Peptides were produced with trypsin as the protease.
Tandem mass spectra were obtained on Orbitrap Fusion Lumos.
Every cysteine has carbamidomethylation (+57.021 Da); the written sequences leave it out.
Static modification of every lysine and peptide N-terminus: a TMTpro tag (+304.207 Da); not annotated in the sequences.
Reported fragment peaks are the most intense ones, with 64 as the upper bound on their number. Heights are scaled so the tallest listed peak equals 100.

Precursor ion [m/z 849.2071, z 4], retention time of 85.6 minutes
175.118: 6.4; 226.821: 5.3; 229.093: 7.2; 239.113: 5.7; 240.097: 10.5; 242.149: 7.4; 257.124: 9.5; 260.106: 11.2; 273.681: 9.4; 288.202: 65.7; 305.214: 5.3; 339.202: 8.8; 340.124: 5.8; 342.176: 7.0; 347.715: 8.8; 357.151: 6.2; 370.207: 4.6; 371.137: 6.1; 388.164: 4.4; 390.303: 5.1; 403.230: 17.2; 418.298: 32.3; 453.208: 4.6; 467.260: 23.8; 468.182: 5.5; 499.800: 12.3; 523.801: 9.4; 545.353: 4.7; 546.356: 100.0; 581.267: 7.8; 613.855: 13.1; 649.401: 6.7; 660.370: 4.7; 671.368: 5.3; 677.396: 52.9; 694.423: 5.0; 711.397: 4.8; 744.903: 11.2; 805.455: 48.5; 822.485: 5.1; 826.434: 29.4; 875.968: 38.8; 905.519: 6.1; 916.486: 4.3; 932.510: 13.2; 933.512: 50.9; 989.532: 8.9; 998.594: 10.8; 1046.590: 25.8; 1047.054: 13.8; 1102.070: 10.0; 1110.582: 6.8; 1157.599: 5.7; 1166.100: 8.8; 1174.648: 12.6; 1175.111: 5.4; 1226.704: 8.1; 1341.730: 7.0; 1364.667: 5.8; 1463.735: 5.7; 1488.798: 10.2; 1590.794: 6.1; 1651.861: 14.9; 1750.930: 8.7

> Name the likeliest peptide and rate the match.
1. LQMQQLQQNNIVYFDLDKYDIR | 99%

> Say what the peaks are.
175.118 y1
229.093 internal-NN
242.149 internal-QL
257.124 internal-QQ
260.106 internal-QM
288.202 y2
305.214 intact tag
342.176 internal-NNI
357.151 internal-QNN
370.207 internal-QQL
388.164 internal-QMQ
390.303 a1
403.230 y3
418.298 b1
499.800 y5^2+
546.356 b2
613.855 y7^2+
649.401 a3
660.370 b3-NH3
671.368 y8^2+
677.396 b3
711.397 internal-DKY
744.903 y9^2+
805.455 b4
826.434 y10^2+
875.968 y11^2+
905.519 a5
916.486 b5-NH3
932.510 y12^2+
933.512 b5
989.532 y13^2+
998.594 y5
1046.590 b6
1102.070 y15-NH3^2+
1110.582 y15^2+
1166.100 y16-NH3^2+
1174.648 b7
1226.704 y7
1341.730 y8
1488.798 y9
1651.861 y10
1750.930 y11

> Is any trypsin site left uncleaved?
Yes, 1; the enzyme did not cut after K18.

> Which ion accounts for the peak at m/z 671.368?
The ion observed at m/z 671.368 is y8^2+. It represents the last 8 residues (DLDKYDIR), charge 2+.

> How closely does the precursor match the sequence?
Calculated m/z: 849.2085; error: -1.6 ppm.

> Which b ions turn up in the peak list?
b1, b2, b3, b4, b5, b6 and b7.